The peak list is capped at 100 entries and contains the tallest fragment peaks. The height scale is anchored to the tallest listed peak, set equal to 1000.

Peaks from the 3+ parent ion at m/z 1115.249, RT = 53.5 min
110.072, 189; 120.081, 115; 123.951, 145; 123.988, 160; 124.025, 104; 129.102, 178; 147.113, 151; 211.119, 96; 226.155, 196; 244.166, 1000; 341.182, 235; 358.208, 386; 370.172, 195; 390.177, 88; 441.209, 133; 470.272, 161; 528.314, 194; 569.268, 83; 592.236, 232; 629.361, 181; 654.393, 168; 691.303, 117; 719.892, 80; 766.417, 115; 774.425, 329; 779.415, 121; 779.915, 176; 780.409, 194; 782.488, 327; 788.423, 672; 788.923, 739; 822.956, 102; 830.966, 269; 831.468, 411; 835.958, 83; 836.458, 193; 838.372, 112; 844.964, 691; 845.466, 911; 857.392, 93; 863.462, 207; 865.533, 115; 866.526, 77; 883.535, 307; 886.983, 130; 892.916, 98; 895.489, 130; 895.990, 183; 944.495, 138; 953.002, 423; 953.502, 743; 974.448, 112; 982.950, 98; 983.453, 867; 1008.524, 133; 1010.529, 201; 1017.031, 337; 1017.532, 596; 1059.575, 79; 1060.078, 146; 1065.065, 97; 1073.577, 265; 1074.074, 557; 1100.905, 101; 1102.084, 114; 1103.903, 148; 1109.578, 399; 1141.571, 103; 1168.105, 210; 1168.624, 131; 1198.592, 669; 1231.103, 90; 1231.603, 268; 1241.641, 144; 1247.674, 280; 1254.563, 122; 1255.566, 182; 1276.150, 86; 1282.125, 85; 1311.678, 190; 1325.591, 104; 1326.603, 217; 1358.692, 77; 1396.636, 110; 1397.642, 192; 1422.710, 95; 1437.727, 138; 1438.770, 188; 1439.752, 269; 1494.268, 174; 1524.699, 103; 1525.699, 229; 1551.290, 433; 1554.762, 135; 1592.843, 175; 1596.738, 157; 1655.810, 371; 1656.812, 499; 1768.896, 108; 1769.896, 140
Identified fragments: 110.072 (Imm-H); 120.081 (Imm-F); 129.102 (y1-H2O); 147.113 (y1); 211.119 (b2-NH3); 226.155 (y2-H2O); 244.166 (y2); 341.182 (y3-NH3); 358.208 (y3); 470.272 (b4); 528.314 (y5); 629.361 (y6); 654.393 (b6); 719.892 (b13++); 779.415 (b14-H2O++); 779.915 (b14-NH3++); 782.488 (b7); 788.423 (b14++); 788.923 (b14++ isotope); 835.958 (b15-H2O++); 836.458 (b15-NH3++); 844.964 (b15++); 845.466 (b15++ isotope); 863.462 (y8); 883.535 (b8); 886.983 (b16-NH3++); 895.489 (b16++); 895.990 (b16++ isotope); 944.495 (b17-NH3++); 953.002 (b17++); 953.502 (b17++ isotope); 1008.524 (b18-NH3++); 1010.529 (y9); 1017.031 (b18++); 1017.532 (b18++ isotope); 1065.065 (b19-NH3++); 1073.577 (b19++); 1074.074 (b19++ isotope); 1102.084 (b20++); 1109.578 (parent-NH3+++); 1141.571 (y10); 1198.592 (y11); 1231.103 (y22++); 1276.150 (b23-NH3++); 1311.678 (y12); 1422.710 (y13-NH3); 1437.727 (y26++); 1438.770 (b13); 1554.762 (y14); 1655.810 (y15); 1656.812 (y15 isotope); 1768.896 (y16); 1769.896 (y16 isotope)
Potential peptides: {"ARLEALKTPGTWNHITDQIGMFSFTGLNPK": "high"}
Mods: none
Molecular formula: C151H235N41O43S
Monoisotopic mass: 3342.7183 Da
Intensity explained: 64%
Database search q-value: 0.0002
Species: Homo sapiens
Precursor neutral mass: 3342.725 Da
Order not fixed by the main ion series: A1-E4, A5-L6, P9-N13, S23-F24, G26-L27

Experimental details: Organism: Homo sapiens. Recorded for this sample: material: right atrium biopsy; clinical group: mitral valve regurgitation; fraction: 6. Enzyme used for proteolysis: trypsin. The fragmentation method was HCD, and the measurements were made on Q Exactive.